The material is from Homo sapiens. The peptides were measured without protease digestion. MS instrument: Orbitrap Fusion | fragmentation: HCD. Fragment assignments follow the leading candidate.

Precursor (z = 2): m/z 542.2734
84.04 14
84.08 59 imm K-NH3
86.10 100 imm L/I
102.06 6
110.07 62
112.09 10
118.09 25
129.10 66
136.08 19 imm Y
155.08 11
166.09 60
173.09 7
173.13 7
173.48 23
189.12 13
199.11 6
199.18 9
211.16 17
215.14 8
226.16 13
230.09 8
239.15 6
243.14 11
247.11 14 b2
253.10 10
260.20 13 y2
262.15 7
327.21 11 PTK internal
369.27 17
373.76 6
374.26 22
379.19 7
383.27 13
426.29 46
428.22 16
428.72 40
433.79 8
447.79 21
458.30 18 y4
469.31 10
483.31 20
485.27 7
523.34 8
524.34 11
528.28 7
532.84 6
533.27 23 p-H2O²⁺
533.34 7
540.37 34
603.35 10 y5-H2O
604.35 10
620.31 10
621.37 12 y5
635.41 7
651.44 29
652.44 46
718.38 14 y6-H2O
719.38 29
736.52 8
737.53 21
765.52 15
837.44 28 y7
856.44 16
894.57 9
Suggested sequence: VM(ox)TDYPTKL, near certain
Modifications: oxidation on M2; Monoisotopic mass: 1082.5318 Da; Explained intensity: 26%; Bond coverage: 4 of 8; Source protein: Lysophospholipase D GDPD1 (GDPD1, Q8N9F7); Residues: 297-305; Taxon: Homo sapiens; Observed mass: 1082.532 Da
Likely interfering peptide: RVLGPKIEAV (2+, m/z 541.34): y1 118.09, y2 189.12, b3 369.27, b4 426.29, b5 523.34, b6 651.44